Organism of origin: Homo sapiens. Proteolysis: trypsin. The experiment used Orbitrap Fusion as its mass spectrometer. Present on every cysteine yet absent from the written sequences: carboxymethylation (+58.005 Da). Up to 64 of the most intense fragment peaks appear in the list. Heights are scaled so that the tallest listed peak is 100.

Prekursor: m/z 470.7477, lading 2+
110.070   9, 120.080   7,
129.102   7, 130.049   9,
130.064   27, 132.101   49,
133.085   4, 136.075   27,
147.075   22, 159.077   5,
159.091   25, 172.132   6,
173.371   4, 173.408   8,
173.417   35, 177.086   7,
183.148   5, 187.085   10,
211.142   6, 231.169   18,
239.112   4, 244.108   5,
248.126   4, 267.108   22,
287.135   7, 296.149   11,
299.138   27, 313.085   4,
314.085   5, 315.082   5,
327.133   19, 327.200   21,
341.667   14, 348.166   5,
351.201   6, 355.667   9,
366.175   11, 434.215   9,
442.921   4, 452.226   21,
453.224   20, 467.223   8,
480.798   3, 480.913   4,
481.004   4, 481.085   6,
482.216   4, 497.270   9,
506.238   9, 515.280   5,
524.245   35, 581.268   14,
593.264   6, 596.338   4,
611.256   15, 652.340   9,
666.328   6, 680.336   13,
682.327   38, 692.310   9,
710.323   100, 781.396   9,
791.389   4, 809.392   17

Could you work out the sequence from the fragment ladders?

Taking the precursor at m/z 470.7477 with its charge of 2+, we get a neutral mass of 939.481 Da.

Start at 1.007 (a proton) and follow the b series from the N-terminus:
b2 267.108: +266.101 = a mass that would fit E + H
b3 366.175: +99.067 = V
b4 467.223: +101.048 = T
b5 524.245: +57.022 = G
b6 710.323: +186.078 = W
b7 809.392: +99.069 = V
From the last b ion up to MH+ less water: 113.09 = L/I

Together the steps give [266.101 Da]VTGWVL, with each open stretch written as its mass. Leu and Ile weigh the same, so both are written L.

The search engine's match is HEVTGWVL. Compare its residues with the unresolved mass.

266.101: HE, 266.102 by calculation
The peptide's calculated mass is 939.481 Da.

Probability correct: 99%
Peak annotations: b6+ (710.323) | y1+ (132.101) | a6+ (682.327) | b5+ (524.245) | W immonium (159.091) | b2+ (267.108) | y2+ (231.169) | b7+ (809.392) | b3+ (366.175) | a7+ (781.396) | b5-H2O+ (506.238) | b6++ (355.667) | b6-H2O+ (692.310) | H immonium (110.070) | b4+ (467.223) | b3-H2O+ (348.166) | a2+ (239.112)